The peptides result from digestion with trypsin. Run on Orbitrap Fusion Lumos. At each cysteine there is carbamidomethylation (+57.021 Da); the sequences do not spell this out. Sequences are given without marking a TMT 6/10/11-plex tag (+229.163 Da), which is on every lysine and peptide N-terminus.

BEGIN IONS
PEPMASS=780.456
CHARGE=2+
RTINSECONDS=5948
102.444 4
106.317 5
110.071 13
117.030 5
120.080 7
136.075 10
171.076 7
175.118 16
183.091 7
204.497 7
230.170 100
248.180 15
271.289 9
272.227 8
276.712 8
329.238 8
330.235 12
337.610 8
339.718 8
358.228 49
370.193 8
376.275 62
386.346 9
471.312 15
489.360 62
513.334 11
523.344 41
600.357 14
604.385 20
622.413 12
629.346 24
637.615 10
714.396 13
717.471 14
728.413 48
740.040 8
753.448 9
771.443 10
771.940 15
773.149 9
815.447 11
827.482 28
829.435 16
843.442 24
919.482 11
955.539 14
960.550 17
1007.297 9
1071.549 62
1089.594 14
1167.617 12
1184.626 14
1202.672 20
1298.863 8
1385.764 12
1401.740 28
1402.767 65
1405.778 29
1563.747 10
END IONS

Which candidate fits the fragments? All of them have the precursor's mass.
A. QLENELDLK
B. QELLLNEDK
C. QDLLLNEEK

A

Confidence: secure, 99%
Peak identities: 230.170 is cleaved tag, 330.235 is a_1, 358.228 is b_1, 376.275 is y_1, 471.312 is b_2, 489.360 is y_2, 600.357 is b_3, 604.385 is y_3, 714.396 is b_4, 717.471 is y_4, 771.443 is precursor-18^2+, 771.940 is precursor-17^2+, 815.447 is a_5, 843.442 is b_5, 960.550 is y_6, 1071.549 is b_7, 1089.594 is y_7, 1167.617 is b_8-17, 1184.626 is b_8, 1202.672 is y_8
Likely co-fragmented peptide: VNGEVVQSSNTNQMVFK, 3+, precursor 780.42. Ions: 523.344 is y_2, 622.413 is y_3, 629.346 is b_4, 728.413 is b_5, 753.448 is y_4, 827.482 is b_6, 955.539 is b_7